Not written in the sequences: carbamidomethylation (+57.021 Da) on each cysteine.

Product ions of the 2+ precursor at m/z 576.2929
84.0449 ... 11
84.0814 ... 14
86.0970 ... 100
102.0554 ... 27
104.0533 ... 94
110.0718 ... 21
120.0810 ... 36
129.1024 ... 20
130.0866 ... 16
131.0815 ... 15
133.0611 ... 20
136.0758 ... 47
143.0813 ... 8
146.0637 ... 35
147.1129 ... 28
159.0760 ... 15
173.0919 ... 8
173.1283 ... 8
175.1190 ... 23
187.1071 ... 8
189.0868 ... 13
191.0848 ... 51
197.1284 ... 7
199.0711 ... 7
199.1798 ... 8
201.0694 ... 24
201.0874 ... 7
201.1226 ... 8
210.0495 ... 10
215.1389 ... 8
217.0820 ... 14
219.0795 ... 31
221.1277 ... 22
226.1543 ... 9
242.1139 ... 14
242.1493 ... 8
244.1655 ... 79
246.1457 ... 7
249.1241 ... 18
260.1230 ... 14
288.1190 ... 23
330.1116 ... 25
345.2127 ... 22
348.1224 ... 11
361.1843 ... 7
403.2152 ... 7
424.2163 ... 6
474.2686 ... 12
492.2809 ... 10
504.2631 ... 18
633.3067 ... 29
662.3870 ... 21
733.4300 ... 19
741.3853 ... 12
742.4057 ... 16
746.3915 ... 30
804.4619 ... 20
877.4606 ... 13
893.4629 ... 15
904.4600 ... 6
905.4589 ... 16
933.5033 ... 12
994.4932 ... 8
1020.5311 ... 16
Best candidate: MSEAAGLFTPK (99%)
Modifications: none
Calculated mass: 1150.5692 Da
Explained intensity: 65%
Bonds covered: 9 of 10
Protein: 3-dehydrosphinganine reductase (CELE_Y37E11AM.3, U4PBL3)
Protein positions: 246-256
Species: Caenorhabditis elegans
Residues the ladder does not order: G6-L7
Assigned peaks:
- 84.0449: imm(E-18)
- 84.0814: imm(K-17)
- 86.0970: imm(L/I)
- 102.0554: imm(E)
- 104.0533: imm(M)
- 120.0810: imm(F)
- 129.1024: y1-18
- 130.0866: y1-17
- 143.0813: internal AA
- 147.1129: y1
- 173.0919: internal EA-28
- 189.0868: internal SE-28
- 191.0848: a2
- 199.0711: internal SE-18
- 201.0694: b2-18
- 201.0874: internal EA
- 217.0820: internal SE
- 219.0795: b2
- 221.1277: internal FT-28
- 226.1543: y2-18
- 242.1493: internal AGL
- 244.1655: y2
- 249.1241: internal FT
- 288.1190: internal SEA
- 330.1116: b3-18
- 345.2127: y3
- 348.1224: b3
- 474.2686: y4-18
- 492.2809: y4
- 662.3870: y6
- 733.4300: y7
- 804.4619: y8
- 933.5033: y9
- 1020.5311: y10

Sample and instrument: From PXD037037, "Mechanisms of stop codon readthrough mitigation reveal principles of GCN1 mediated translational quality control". Organisms in this study: Caenorhabditis elegans and Homo sapiens. The protein sample was treated with trypsin for digestion. Acquisition details: instrument Q Exactive HF, fragmentation HCD.